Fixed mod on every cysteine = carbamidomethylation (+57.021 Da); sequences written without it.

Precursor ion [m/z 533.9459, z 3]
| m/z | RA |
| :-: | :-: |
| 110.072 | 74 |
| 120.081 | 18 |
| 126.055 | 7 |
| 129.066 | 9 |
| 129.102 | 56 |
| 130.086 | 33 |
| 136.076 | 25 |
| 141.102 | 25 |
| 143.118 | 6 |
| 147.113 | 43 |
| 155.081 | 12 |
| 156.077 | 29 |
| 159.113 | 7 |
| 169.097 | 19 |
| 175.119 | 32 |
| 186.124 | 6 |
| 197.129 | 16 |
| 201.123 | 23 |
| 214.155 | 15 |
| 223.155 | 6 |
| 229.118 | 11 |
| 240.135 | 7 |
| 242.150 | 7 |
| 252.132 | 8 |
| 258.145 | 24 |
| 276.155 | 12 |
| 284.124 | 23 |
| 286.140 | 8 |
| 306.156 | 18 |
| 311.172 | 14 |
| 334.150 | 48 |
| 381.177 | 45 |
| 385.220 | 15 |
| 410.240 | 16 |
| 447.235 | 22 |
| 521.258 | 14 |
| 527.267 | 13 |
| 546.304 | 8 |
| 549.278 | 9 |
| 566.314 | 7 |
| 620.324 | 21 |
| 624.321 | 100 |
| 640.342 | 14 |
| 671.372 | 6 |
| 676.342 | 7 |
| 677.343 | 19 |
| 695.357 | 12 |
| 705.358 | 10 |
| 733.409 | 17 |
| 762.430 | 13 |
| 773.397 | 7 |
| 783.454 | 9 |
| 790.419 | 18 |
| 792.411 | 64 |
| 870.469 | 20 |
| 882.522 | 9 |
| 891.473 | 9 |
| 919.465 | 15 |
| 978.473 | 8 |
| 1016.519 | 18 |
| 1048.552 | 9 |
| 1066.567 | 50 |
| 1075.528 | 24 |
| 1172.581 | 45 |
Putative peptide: QLSVPPGEPAPSQHR
Reliability: 99%
Other contenders: none found
Modifications: none | Chemical formula: C69H110N22O22 | Calculated monoisotopic mass: 1598.8165 Da | Precursor error: -0.4 ppm | Matched intensity: 39% | Bonds covered: 9 of 14 | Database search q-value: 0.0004 | Order taken from the database: Q1-L2, S3-V4, G7-E8, S12-H14
Ions assigned: 624.321 [y5] | 110.072 [imm. H] | 792.411 [y7] | 381.177 [int. PPGE] | 1172.581 [y11] | 175.119 [y1] | 1075.528 [y10] | 284.124 [int. PGE] | 677.343 [y6-18] | 410.240 [b4-18] | 214.155 [a2] | 311.172 [b3-18] | 527.267 [y4] | 695.357 [y6] | 978.473 [y9] | 252.132 [int. PPG] | 242.150 [b2]

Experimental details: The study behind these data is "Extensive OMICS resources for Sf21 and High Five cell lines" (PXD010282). Species listed for the study: Spodoptera frugiperda and Trichoplusia ni. Recorded for this sample: strain: Sf21; material: cells; extract: tryptic peptides, high pH reversed-phase prefractionated; method: MaxQuant Andromeda peak list, HCD FTMS. Enzyme: trypsin. Fragment m/z values are singly charged equivalents where a charge could be assigned, and as recorded otherwise.